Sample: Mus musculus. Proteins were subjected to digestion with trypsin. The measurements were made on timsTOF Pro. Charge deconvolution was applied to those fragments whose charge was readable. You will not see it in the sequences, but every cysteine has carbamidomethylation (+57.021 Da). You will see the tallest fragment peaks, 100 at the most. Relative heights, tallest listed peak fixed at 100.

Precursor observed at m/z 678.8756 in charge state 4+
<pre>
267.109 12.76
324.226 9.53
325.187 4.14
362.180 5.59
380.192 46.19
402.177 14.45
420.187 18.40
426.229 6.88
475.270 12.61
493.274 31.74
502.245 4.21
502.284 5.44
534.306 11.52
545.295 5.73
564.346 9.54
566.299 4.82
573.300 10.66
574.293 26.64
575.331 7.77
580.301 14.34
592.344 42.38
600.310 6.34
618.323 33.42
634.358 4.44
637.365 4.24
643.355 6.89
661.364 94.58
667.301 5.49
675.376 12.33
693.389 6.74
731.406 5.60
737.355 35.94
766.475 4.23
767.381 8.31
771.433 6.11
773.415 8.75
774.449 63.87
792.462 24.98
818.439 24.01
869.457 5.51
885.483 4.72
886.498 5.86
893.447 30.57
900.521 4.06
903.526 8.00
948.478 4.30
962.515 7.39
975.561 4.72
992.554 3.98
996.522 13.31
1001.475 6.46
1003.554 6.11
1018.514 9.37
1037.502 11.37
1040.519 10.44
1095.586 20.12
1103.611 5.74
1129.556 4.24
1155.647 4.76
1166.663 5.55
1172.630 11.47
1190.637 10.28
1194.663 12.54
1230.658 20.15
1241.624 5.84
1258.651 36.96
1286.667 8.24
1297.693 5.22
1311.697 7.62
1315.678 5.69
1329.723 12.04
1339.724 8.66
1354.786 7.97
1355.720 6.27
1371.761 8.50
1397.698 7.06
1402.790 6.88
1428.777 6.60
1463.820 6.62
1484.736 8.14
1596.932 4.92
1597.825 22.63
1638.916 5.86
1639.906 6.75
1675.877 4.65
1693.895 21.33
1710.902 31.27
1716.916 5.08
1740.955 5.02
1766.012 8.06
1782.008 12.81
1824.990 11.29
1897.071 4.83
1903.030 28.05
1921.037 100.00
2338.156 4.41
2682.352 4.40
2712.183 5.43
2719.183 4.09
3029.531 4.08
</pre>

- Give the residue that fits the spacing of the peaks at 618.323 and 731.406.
  Observed 113.083, residue mass 113.084, matched to leucine or isoleucine (L/I).

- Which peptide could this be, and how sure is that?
  EHLLVSIPLLISHLEAESIVVHTY - probable, 90%

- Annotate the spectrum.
  b2 267.109
internal-IPL 324.226
b3-H2O 362.180
b3 380.192
y3-H2O 402.177
y3 420.187
b4-H2O 475.270
b4 493.274
a5 564.346
b5 592.344
y5-H2O 600.310
y5 618.323
b18^3 661.364
y6 731.406
b7-H2O 774.449
b7 792.462
y7 818.439
y9 1018.514
y10-H2O 1129.556
y12 1397.698
y13 1484.736
y14 1597.825
y15 1710.902
b16 1766.012
y17-H2O 1903.030
y17 1921.037